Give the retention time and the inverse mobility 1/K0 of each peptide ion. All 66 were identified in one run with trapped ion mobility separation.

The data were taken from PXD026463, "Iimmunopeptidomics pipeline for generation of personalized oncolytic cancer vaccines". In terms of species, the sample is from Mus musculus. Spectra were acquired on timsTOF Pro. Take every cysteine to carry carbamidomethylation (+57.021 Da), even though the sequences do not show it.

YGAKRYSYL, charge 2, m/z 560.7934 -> 1/K0 0.930, RT 11.8 min
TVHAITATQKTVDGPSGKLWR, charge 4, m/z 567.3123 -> 1/K0 0.895, RT 14.2 min
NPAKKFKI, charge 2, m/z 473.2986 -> 1/K0 0.841, RT 0.8 min
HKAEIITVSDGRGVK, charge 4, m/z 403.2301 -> 1/K0 0.786, RT 10.1 min
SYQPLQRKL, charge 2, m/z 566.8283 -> 1/K0 0.945, RT 11.7 min
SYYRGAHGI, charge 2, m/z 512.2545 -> 1/K0 0.895, RT 9.9 min
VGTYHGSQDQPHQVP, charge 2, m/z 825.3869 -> 1/K0 1.066, RT 12.4 min
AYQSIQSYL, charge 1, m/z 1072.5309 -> 1/K0 1.050, RT 23.4 min
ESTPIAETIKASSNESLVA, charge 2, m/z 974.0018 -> 1/K0 1.166, RT 21.8 min
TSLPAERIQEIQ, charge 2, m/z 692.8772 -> 1/K0 0.986, RT 17.5 min
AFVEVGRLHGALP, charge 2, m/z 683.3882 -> 1/K0 1.029, RT 19.9 min
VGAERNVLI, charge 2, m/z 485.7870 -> 1/K0 0.816, RT 15.8 min
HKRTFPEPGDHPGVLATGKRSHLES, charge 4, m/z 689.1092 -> 1/K0 1.032, RT 11.1 min
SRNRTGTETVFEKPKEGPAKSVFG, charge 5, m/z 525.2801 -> 1/K0 0.898, RT 13.4 min
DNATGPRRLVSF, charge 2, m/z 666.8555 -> 1/K0 0.978, RT 16.8 min
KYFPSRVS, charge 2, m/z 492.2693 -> 1/K0 0.826, RT 15.5 min
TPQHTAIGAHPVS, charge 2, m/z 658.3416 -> 1/K0 0.996, RT 9.9 min
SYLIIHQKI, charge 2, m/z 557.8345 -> 1/K0 0.958, RT 16.0 min
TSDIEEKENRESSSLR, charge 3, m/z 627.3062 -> 1/K0 0.907, RT 9.9 min
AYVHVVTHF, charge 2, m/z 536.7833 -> 1/K0 0.915, RT 15.5 min
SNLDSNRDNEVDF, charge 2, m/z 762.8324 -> 1/K0 1.011, RT 17.3 min
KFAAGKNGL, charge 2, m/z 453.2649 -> 1/K0 0.850, RT 3.9 min
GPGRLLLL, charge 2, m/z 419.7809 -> 1/K0 0.815, RT 22.9 min
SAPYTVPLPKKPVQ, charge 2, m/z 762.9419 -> 1/K0 1.079, RT 16.1 min
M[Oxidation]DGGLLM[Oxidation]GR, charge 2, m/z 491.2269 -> 1/K0 0.832, RT 20.4 min
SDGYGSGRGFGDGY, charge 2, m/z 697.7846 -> 1/K0 0.965, RT 15.1 min
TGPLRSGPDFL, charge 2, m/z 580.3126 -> 1/K0 0.900, RT 20.5 min
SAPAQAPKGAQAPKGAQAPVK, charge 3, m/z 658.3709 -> 1/K0 0.992, RT 10.1 min
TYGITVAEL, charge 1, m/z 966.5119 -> 1/K0 0.975, RT 25.2 min
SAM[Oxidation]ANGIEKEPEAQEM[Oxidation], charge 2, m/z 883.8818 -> 1/K0 1.109, RT 11.6 min
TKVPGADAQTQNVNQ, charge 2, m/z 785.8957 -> 1/K0 1.064, RT 11.3 min
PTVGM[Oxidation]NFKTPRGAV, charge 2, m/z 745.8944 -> 1/K0 1.073, RT 15.0 min
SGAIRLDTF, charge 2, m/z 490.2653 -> 1/K0 0.824, RT 19.8 min
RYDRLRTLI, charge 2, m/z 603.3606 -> 1/K0 0.977, RT 16.2 min
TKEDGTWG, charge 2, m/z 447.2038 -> 1/K0 0.772, RT 0.3 min
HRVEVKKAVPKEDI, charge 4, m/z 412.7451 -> 1/K0 0.772, RT 9.6 min
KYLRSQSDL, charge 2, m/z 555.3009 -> 1/K0 0.917, RT 10.1 min
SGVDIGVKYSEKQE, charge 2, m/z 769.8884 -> 1/K0 1.113, RT 13.6 min
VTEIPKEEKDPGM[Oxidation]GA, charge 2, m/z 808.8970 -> 1/K0 1.070, RT 15.9 min
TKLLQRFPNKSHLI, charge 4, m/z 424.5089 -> 1/K0 0.799, RT 16.6 min
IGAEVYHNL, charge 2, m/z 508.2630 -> 1/K0 0.849, RT 16.2 min
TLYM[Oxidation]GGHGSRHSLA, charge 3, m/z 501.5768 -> 1/K0 0.811, RT 9.1 min
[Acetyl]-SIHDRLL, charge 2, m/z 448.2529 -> 1/K0 0.832, RT 16.9 min
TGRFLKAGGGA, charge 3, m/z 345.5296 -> 1/K0 0.692, RT 8.6 min
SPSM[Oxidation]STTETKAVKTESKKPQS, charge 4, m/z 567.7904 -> 1/K0 0.884, RT 3.5 min
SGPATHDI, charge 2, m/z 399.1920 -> 1/K0 0.752, RT 4.0 min
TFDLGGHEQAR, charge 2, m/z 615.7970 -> 1/K0 0.975, RT 11.8 min
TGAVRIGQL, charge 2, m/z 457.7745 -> 1/K0 0.802, RT 15.6 min
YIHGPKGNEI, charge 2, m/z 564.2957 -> 1/K0 0.905, RT 13.6 min
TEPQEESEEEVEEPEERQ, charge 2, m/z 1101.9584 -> 1/K0 1.216, RT 13.6 min
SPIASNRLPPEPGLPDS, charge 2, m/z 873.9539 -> 1/K0 1.113, RT 19.8 min
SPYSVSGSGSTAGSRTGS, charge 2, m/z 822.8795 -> 1/K0 1.062, RT 10.7 min
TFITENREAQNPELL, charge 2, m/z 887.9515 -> 1/K0 1.127, RT 21.1 min
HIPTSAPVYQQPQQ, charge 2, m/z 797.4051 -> 1/K0 1.052, RT 14.6 min
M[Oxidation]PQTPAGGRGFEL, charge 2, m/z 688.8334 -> 1/K0 0.982, RT 17.5 min
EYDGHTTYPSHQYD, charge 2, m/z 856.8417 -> 1/K0 1.085, RT 11.8 min
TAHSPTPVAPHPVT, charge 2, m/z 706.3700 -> 1/K0 1.023, RT 11.5 min
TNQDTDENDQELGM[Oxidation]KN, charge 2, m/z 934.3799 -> 1/K0 1.120, RT 10.1 min
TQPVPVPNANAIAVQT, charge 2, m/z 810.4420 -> 1/K0 1.067, RT 22.7 min
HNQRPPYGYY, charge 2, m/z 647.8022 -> 1/K0 0.971, RT 11.8 min
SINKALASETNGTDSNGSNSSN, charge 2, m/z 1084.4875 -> 1/K0 1.211, RT 12.2 min
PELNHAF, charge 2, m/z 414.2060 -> 1/K0 0.779, RT 16.3 min
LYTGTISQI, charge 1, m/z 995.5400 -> 1/K0 1.181, RT 21.7 min
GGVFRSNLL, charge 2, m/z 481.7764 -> 1/K0 0.837, RT 19.7 min
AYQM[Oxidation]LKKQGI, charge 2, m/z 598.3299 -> 1/K0 0.971, RT 10.1 min
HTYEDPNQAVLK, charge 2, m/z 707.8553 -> 1/K0 1.017, RT 12.0 min